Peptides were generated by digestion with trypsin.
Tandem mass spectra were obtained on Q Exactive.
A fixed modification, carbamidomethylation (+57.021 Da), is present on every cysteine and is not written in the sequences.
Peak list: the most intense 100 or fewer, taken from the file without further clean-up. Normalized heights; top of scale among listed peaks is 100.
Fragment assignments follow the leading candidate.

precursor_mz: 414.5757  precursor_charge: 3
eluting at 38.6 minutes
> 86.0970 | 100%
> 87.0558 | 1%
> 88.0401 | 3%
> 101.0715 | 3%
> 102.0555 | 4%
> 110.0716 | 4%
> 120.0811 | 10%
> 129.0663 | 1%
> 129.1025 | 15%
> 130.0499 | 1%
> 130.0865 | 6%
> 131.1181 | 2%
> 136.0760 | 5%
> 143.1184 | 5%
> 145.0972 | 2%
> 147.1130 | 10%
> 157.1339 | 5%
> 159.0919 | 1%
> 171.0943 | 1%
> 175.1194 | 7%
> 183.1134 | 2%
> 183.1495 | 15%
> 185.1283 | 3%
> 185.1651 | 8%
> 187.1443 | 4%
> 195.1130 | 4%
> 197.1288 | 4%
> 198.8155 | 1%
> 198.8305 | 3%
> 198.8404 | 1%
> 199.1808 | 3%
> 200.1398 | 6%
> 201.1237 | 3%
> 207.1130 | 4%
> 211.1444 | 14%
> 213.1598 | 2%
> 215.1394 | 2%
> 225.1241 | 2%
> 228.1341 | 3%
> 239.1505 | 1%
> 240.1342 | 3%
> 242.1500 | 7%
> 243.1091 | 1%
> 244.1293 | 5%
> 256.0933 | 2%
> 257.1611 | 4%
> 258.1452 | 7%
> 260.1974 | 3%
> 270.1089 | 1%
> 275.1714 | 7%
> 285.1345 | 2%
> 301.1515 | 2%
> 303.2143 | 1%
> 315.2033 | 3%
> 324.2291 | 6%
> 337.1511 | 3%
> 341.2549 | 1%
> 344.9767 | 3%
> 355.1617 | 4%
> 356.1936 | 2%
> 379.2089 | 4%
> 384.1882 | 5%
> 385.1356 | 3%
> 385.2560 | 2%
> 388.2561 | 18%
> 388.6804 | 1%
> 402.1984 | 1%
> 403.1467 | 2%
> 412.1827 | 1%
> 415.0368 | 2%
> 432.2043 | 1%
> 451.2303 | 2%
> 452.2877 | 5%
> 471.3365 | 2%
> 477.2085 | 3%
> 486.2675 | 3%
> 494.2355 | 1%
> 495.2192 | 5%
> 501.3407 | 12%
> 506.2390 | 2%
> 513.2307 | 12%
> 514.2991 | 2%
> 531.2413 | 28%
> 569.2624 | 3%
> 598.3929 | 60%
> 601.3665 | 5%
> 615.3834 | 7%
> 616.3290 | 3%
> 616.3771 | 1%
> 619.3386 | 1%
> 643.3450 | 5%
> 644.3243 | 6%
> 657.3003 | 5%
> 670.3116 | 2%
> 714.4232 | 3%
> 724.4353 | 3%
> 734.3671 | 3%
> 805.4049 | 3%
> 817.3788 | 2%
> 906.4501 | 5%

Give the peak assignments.
86.0970: L/I immonium
88.0401: D immonium
101.0715: Q immonium
102.0555: E immonium
129.1025: y1-H2O
130.0865: y1-NH3
147.1130: y1
183.1495: int. IP-CO
211.1444: int. IP
242.1500: int. LQ
244.1293: b2
257.1611: y2-H2O
258.1452: y2-NH3
275.1714: y2
301.1515: b3
324.2291: int. IPI
384.1882: b4-H2O
388.2561: y3
402.1984: b4
403.1467: int. DGTE
452.2877: int. PILQ
501.3407: y4
513.2307: b5-H2O
531.2413: b5
598.3929: y5
616.3290: a6
644.3243: b6

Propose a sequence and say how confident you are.
KDGTEIPILQK
Match probability: 99%
Lower-ranked matches: none close